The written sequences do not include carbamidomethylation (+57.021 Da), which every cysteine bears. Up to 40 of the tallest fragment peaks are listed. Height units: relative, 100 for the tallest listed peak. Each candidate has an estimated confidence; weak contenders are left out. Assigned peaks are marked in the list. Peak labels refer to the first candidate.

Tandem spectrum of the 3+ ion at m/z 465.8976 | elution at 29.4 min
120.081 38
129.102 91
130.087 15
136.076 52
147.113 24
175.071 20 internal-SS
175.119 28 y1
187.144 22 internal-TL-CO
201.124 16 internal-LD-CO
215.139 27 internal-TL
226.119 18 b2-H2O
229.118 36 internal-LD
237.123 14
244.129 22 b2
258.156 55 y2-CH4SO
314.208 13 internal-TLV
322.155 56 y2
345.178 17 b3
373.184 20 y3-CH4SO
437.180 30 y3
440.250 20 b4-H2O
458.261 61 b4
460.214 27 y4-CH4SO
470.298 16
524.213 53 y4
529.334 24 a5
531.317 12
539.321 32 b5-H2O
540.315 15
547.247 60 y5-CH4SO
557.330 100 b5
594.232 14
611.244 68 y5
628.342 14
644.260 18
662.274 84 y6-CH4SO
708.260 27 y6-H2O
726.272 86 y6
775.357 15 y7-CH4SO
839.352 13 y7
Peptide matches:
#1 DKTLVLDSSDM(ox)R [high]
Modified residues: oxidation on M11
Formula: C56H98N16O23S
Monoisotopic mass: 1394.6711 Da
Mass error: -0.1 ppm
Share of listed intensity explained: 76%
Bonds covered: 10 of 11
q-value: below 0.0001
Source protein: B30.2/SPRY domain-containing protein (si:ch211-14a17.10, A0A8P4GA14)
Protein's organism: Dicentrarchus labrax
Neutral mass: 1394.671 Da

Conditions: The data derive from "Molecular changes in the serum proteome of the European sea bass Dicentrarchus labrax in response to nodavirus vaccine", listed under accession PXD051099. The sample is from Dicentrarchus labrax. Conditions of this sample: material: blood serum. Digestion protease: trypsin. The spectra were recorded on Orbitrap Exploris 480.